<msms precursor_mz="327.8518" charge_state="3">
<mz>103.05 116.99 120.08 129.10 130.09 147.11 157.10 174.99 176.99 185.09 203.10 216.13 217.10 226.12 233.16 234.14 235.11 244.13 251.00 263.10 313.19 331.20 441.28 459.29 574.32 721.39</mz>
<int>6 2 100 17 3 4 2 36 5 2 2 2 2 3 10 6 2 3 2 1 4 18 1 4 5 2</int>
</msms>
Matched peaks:
  147.11 y1 +K
  234.14 y2 +S
  331.20 y3 +P
  459.29 y4 +K
  574.32 y5 +D
  721.39 y6 +F
  129.10 y1-H2O
  130.09 y1-NH3
  216.13 y2-H2O
  313.19 y3-H2O
  157.10 y3-H2O²⁺
  441.28 y4-H2O
  233.16 a2
  185.09 int PS
  235.11 int FD-CO
  244.13 int DK
  263.10 int FD
  120.08 imm F
Proposed peptides: {"FIFDKPSK": "99%"}
Formula: C48H72N10O12
Backbone bonds with an ion: 6 of 7
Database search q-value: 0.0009
Protein's organism: Rattus norvegicus

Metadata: The origin of the sample is Rattus norvegicus. Recorded for this sample: method: nanoLC-MS/MS, data-dependent acquisition, label-free. Digestion: trypsin.